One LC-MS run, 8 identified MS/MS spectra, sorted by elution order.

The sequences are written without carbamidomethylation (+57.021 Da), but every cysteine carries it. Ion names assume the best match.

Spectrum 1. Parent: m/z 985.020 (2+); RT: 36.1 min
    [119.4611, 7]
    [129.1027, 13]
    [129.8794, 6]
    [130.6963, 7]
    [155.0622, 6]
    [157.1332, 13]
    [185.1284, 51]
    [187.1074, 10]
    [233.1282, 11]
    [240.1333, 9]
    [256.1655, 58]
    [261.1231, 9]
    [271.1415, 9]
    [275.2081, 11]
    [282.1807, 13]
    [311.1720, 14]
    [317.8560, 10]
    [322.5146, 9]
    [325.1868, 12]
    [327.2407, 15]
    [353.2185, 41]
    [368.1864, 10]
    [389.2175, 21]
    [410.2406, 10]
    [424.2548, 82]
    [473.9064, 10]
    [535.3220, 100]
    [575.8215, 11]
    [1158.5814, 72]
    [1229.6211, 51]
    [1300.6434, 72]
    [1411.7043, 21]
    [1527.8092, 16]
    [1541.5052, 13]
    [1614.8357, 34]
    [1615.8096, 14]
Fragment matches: {"y2 +KK": 275.21, "y4 +PY": 535.32, "y10": 1158.58, "y11 +A": 1229.62, "y12 +A": 1300.64, "y15 +SVQ": 1614.84, "b2 +IA": 185.13, "b3 +A": 256.17, "y1-18": 129.10, "y13-17": 1411.70, "b5-18": 424.25, "a2": 157.13, "internal-VS": 187.11, "internal-YP-28": 233.13, "internal-YP": 261.12, "internal-QAA": 271.14, "internal-PYK": 389.22}
Candidate: IAAVSVQAAGTQSSYPYKK [99%]
Calculated mass: 1968.0316 Da
Matched intensity: 73%
Species: Homo sapiens
Observed mass: 1968.025 Da

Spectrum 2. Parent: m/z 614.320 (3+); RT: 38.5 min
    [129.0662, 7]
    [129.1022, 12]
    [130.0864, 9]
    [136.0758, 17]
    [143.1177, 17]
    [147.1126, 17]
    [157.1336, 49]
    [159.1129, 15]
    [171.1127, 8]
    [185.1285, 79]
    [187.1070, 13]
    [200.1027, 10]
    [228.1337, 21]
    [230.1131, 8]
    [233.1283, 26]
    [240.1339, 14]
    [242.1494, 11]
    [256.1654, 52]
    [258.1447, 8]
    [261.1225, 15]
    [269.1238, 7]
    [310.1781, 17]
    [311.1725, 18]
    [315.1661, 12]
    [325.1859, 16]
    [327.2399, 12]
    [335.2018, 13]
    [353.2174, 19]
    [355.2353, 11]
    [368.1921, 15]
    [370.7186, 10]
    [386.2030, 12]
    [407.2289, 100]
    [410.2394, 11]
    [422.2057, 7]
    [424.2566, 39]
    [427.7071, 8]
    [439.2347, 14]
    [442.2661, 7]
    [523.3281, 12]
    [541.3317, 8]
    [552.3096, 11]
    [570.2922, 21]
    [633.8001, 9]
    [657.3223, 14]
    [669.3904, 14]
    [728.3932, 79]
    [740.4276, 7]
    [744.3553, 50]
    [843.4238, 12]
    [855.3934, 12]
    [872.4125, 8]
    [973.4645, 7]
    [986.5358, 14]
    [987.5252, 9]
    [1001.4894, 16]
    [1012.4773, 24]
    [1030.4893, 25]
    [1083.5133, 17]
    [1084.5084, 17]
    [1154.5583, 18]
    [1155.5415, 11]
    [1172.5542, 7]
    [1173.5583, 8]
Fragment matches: {"y1 +K": 147.11, "y2 +Y": 310.18, "y3 +P": 407.23, "y4 +Y": 570.29, "y5 +S": 657.32, "y6 +S": 744.36, "y7 +Q": 872.41, "y8 +T": 973.46, "y9 +G": 1030.49, "y11 +AA": 1172.55, "b2 +IA": 185.13, "b3 +A": 256.17, "b4 +V": 355.24, "b5 +S": 442.27, "b6 +V": 541.33, "b7 +Q": 669.39, "b8 +A": 740.43, "y1-18": 129.10, "y1-17": 130.09, "y7-17": 855.39, "y7-18(2+)": 427.71, "y9-18": 1012.48, "y10-18": 1083.51, "y10-17": 1084.51, "y11-18": 1154.56, "y11-17": 1155.54, "b5-18": 424.26, "b6-18": 523.33, "a2": 157.13, "a4": 327.24, "internal-AG": 129.07, "internal-AV-28": 143.12, "internal-VS-28": 159.11, "internal-AV": 171.11, "internal-VS": 187.11, "internal-QA": 200.10, "internal-VQ": 228.13, "internal-TQ": 230.11, "internal-YP-28": 233.13, "internal-AVS-18": 240.13, "internal-AAV": 242.15, "internal-AVS": 258.14, "internal-YP": 261.12, "internal-SVQ": 315.17, "internal-SVQA": 386.20, "Imm-Y": 136.08, "y11 isotope": 1173.56}
Candidate: IAAVSVQAAGTQSSYPYK [99%]
Calculated mass: 1839.9367 Da
Matched intensity: 76%
Species: Homo sapiens
Observed mass: 1839.938 Da

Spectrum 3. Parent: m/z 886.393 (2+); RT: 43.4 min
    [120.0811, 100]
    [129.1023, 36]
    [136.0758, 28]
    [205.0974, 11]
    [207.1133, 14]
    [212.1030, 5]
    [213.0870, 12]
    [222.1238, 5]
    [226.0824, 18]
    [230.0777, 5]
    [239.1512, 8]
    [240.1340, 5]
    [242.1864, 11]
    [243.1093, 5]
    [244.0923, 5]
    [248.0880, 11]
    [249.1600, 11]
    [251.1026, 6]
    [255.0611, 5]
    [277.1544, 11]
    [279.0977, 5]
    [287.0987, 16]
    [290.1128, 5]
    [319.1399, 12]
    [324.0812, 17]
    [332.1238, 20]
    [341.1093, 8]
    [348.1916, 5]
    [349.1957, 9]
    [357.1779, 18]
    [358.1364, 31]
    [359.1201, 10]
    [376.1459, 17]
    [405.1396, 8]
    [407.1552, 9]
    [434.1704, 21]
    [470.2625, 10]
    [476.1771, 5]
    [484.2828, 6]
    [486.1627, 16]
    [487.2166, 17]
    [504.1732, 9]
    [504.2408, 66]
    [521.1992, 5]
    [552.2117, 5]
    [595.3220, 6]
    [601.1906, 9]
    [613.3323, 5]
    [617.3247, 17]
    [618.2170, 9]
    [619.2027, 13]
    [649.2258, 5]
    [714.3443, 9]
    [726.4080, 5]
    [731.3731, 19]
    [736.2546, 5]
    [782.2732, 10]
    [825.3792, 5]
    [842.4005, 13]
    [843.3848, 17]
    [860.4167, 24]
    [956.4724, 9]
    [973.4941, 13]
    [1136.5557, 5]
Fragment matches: {"y2 +ND": 248.09, "y3 +Q": 376.15, "y4 +K": 504.24, "y5 +L": 617.32, "y6 +N": 731.37, "y7 +E": 860.42, "y8 +I": 973.49, "y9 +Y": 1136.56, "b4": 407.16, "b5 +N": 521.20, "y2-18": 230.08, "y3-18": 358.14, "y3-17": 359.12, "y4-17": 487.22, "y6-17": 714.34, "y7-18": 842.40, "y7-17": 843.38, "y8-17": 956.47, "b3-18": 332.12, "b5-17": 504.17, "b6-18": 618.22, "b6-17": 619.20, "internal-FG": 205.10, "internal-EN-18": 226.08, "internal-LK": 242.19, "internal-QN": 243.11, "internal-EN": 244.09, "internal-YI-28": 249.16, "internal-DY-28": 251.10, "internal-YI": 277.15, "internal-DY": 279.10, "internal-GND": 287.10, "internal-FGN": 319.14, "internal-IEN": 357.18, "internal-IENL": 470.26, "Imm-F": 120.08, "Imm-Y": 136.08}
Candidate: DSFGNDYIENLKQND [99%]
Calculated mass: 1770.7697 Da
Matched intensity: 72%
Species: Homo sapiens
Observed mass: 1770.771 Da

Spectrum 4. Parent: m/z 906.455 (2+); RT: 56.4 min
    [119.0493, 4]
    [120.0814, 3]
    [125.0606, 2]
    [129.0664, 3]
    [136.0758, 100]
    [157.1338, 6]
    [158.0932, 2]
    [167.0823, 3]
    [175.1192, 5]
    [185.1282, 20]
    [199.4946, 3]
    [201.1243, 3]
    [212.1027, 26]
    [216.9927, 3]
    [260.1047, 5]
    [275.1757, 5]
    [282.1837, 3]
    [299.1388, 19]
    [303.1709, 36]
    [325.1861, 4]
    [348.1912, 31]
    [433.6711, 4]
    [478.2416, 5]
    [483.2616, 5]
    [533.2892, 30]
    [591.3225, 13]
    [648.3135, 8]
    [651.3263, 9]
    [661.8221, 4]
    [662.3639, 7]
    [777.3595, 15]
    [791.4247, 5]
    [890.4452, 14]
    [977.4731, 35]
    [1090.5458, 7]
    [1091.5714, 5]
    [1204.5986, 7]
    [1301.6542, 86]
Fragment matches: {"y1 +R": 175.12, "y4 +MLN": 533.29, "y5 +D": 648.31, "y6 +E": 777.36, "y7 +L": 890.45, "y8 +S": 977.47, "y9 +L": 1090.55, "y10 +N": 1204.60, "y11 +P": 1301.65, "y11(2+)": 651.33, "b2 +LA": 185.13, "b3 +Y": 348.19, "y1-17": 158.09, "a2": 157.13, "internal-LS": 201.12, "internal-PN": 212.10, "internal-PNL": 325.19, "Imm-Y": 136.08}
Candidate: LAYYPNLSLEDMLNR [99%]
Calculated mass: 1810.8924 Da
Matched intensity: 75%
Species: Homo sapiens
Observed mass: 1810.895 Da

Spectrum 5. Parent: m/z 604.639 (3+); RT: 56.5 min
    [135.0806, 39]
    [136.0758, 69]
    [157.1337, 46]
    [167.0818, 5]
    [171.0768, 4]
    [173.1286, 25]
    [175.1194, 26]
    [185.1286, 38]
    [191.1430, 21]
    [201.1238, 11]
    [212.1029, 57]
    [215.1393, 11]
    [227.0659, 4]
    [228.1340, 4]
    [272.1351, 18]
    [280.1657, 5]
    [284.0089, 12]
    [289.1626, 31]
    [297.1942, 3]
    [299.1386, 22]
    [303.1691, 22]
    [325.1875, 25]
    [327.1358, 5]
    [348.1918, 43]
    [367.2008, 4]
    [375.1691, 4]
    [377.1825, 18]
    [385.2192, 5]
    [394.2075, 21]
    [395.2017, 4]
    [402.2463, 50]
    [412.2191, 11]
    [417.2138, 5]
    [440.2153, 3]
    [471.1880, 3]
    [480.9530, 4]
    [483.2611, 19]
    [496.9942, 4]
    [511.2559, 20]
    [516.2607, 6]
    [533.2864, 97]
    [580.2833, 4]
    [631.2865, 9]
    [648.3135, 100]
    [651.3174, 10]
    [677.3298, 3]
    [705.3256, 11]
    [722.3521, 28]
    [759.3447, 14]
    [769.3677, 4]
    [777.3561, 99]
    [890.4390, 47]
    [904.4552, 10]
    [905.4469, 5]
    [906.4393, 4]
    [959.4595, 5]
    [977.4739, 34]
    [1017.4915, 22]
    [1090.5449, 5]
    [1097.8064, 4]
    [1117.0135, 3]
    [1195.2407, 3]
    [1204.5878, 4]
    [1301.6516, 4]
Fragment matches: {"y1 +R": 175.12, "y2 +N": 289.16, "y3 +L": 402.25, "y4 +M": 533.29, "y5 +D": 648.31, "y6 +E": 777.36, "y7 +L": 890.44, "y8 +S": 977.47, "y11 +PNL": 1301.65, "b2 +LA": 185.13, "b3 +Y": 348.19, "b4 +Y": 511.26, "b6 +PN": 722.35, "y2-17": 272.14, "y3-17": 385.22, "y4-17": 516.26, "y5-17": 631.29, "y6-18": 759.34, "y8-18": 959.46, "b6-17": 705.33, "b8-18": 904.46, "b8-17": 905.45, "a2": 157.13, "a4": 483.26, "internal-LS-28": 173.13, "internal-LS": 201.12, "internal-PN": 212.10, "internal-NL": 228.13, "internal-YY-28": 299.14, "internal-PNL": 325.19, "internal-YY": 327.14, "internal-YPN": 375.17, "internal-PNLS": 412.22, "Imm-Y": 136.08}
Candidate: LAYYPNLSLEDMLNR [99%]
Calculated mass: 1810.8924 Da
Matched intensity: 79%
Species: Homo sapiens
Observed mass: 1810.895 Da

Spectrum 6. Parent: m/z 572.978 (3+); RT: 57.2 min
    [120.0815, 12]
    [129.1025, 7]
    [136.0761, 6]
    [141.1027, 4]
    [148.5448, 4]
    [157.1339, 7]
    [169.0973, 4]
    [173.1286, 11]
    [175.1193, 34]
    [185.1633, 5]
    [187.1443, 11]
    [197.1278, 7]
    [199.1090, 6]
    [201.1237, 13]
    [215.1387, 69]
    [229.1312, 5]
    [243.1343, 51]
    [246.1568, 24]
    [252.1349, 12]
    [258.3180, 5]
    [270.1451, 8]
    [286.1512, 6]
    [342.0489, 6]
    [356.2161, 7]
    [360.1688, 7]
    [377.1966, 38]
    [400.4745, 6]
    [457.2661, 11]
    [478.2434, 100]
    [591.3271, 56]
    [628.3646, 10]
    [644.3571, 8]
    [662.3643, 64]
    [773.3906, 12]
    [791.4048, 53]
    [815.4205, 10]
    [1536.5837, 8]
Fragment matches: {"y1 +R": 175.12, "y2 +A": 246.16, "y3 +M": 377.20, "y4 +T": 478.24, "y5 +L": 591.33, "y6 +A": 662.36, "y7 +E": 791.40, "b2 +LE": 243.13, "b3 +I": 356.22, "b4 +T": 457.27, "y2-17": 229.13, "y3-17": 360.17, "y6-18": 644.36, "y7-18": 773.39, "a2": 215.14, "internal-PA-28": 141.10, "internal-PA": 169.10, "internal-SL-28": 173.13, "internal-TP": 199.11, "internal-SL": 201.12, "internal-TPA-18": 252.13, "internal-TPA": 270.15}
Candidate: LEITPATSLEALTMAR [99%]
Calculated mass: 1715.9128 Da
Matched intensity: 84%
Species: Homo sapiens
Observed mass: 1715.912 Da

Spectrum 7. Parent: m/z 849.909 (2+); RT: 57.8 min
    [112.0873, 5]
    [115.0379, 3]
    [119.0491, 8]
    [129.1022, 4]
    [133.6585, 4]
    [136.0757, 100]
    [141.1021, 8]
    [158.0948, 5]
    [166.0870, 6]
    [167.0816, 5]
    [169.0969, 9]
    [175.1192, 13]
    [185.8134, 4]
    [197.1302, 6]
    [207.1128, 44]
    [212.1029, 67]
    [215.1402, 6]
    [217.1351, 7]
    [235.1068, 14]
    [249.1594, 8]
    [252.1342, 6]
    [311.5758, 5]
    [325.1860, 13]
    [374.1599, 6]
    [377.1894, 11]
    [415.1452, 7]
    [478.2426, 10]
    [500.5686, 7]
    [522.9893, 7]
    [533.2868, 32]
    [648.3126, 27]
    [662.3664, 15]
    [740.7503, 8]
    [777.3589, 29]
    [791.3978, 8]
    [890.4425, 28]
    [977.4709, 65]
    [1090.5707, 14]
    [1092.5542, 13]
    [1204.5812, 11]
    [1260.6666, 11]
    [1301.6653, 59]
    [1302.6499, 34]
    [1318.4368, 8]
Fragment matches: {"y1 +R": 175.12, "y4 +MLN": 533.29, "y5 +D": 648.31, "y6 +E": 777.36, "y7 +L": 890.44, "y8 +S": 977.47, "y9 +L": 1090.57, "y10 +N": 1204.58, "y11 +P": 1301.67, "b2 +AY": 235.11, "y1-17": 158.09, "a2": 207.11, "internal-PN": 212.10, "internal-PNL": 325.19, "Imm-R-17": 112.09, "Imm-Y": 136.08}
Candidate: AYYPNLSLEDMLNR [99%]
Calculated mass: 1697.8083 Da
Matched intensity: 69%
Species: Homo sapiens
Observed mass: 1697.803 Da

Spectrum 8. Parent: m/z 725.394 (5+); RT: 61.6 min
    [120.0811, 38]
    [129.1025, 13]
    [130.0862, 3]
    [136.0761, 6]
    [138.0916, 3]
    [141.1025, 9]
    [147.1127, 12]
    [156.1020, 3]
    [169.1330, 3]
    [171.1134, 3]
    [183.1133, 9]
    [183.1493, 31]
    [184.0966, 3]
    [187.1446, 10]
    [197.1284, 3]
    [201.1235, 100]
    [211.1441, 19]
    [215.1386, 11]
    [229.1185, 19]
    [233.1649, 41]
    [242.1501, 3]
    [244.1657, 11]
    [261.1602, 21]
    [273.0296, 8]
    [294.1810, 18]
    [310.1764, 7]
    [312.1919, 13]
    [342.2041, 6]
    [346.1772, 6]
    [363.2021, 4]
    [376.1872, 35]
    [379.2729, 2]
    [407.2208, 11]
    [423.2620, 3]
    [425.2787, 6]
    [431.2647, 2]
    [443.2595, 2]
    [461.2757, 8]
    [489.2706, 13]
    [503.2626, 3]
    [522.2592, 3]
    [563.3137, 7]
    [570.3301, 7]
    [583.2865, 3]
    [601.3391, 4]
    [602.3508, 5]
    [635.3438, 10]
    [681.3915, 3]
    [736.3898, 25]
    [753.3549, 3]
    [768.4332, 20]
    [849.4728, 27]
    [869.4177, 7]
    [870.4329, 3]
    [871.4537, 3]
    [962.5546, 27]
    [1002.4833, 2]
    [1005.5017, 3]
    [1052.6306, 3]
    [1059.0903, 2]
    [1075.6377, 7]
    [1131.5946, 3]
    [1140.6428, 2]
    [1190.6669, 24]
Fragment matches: {"y1 +K": 147.11, "y2 +P": 244.17, "y4 +DY": 522.26, "y5 +L": 635.34, "y6 +T": 736.39, "y7 +L": 849.47, "y8 +L": 962.55, "y9 +I": 1075.64, "y10 +D": 1190.67, "b6(2+)": 346.18, "y1-18": 129.10, "y1-17": 130.09, "internal-LDI": 342.20, "internal-FLD": 376.19, "internal-VFIE": 489.27, "Imm-F": 120.08, "Imm-Y": 136.08}
Candidate: [Carbamyl]-HPNVSIGVFIEQPTPFLPRFLDILLTLDYPK [90%]
Calculated mass: 3621.9599 Da
Matched intensity: 37%
Species: Homo sapiens
Observed mass: 3621.934 Da

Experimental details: In terms of species, the sample is from Homo sapiens. Fragmentation was carried out by HCD.